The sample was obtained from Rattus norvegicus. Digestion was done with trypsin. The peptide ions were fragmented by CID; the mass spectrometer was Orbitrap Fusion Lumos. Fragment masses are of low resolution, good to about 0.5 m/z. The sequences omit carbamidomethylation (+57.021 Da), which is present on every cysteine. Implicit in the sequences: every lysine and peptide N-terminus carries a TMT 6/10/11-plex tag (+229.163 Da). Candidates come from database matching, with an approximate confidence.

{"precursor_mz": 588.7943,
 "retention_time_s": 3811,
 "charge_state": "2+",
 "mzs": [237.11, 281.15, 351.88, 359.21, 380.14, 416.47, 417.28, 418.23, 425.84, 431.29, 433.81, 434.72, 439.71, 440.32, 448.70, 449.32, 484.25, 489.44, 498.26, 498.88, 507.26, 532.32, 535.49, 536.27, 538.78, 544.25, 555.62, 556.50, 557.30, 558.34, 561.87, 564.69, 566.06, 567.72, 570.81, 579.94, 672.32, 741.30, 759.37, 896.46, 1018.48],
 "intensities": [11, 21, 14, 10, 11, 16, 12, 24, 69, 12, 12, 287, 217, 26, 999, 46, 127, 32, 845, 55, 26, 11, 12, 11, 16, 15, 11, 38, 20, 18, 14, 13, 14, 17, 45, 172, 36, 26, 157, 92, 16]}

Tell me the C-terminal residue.
Residue: tyrosine (Y).

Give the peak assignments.
- 281.15: y2
- 418.23: y3
- 439.71: b6-H2O²⁺
- 448.70: b6²⁺
- 498.26: b7²⁺
- 579.94: precursor-H2O²⁺
- 672.32: b4
- 741.30: b5-H2O
- 759.37: b5
- 896.46: b6

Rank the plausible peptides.
EAQNSHVY [0.99]

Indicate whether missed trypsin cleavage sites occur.
No, none.

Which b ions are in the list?
b4, b5, b6 and b7.

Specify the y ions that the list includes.
y2 and y3.

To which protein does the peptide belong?
DNA polymerase delta interacting protein 2 (Poldip2, A0A8I6A984), residues 283 to 290.